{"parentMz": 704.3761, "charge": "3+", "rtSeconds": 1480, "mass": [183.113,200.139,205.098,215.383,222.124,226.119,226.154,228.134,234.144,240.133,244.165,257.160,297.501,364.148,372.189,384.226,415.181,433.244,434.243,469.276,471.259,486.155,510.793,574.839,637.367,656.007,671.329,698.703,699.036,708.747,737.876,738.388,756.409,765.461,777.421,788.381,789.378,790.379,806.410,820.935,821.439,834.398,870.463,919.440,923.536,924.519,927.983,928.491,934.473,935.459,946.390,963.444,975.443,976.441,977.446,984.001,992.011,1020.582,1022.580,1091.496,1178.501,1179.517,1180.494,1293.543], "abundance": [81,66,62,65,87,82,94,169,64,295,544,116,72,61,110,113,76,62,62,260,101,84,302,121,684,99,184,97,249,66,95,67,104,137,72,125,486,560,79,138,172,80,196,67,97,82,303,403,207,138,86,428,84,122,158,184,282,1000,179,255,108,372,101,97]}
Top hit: KQDVEAYEKPSAKPAPQPK
Probability correct: 0.99
Calculated monoisotopic mass: 2110.1059 Da
Precursor mass error: +0.3 ppm
Matched intensity: 60%
Cleavages seen: 15 of 18
Observed mass: 2110.106 Da
Order taken from the database: S11-A12, P14-A15, P18-K19
Peak identities:
200.139 internal-AK
226.119 internal-PQ
226.154 y2-H2O
240.133 b2-NH3
244.165 y2
257.160 b2
364.148 internal-EAY
372.189 b3
384.226 internal-KPSA
415.181 internal-DVEA
469.276 y4
471.259 b4
510.793 y10^2
574.839 y11^2
637.367 y6
671.329 b6
698.703 prec-NH3^3
737.876 b13^2
756.409 y14^2
765.461 y7
820.935 y15^2
821.439 y15^2 13C
834.398 b7
870.463 b16^2
923.536 y9
927.983 y17^2
928.491 y17^2 13C
934.473 b17^2
963.444 b8
992.011 y18^2
1020.582 y10

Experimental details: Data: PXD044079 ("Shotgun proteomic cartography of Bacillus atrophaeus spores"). Material from Bacillus atrophaeus ATCC 9372 was analysed. Shotgun proteomics was used to catalogue the proteome of Bacillus atrophaeus spores, a biological indicator used to test decontamination procedures. Four spore protein samples were analysed. Sample conditions: strain: ATCC 9372; material: spores; extract: SDS-PAGE single band, trypsin digest. The peptides result from digestion with trypsin. Acquisition instrument: Q Exactive HF.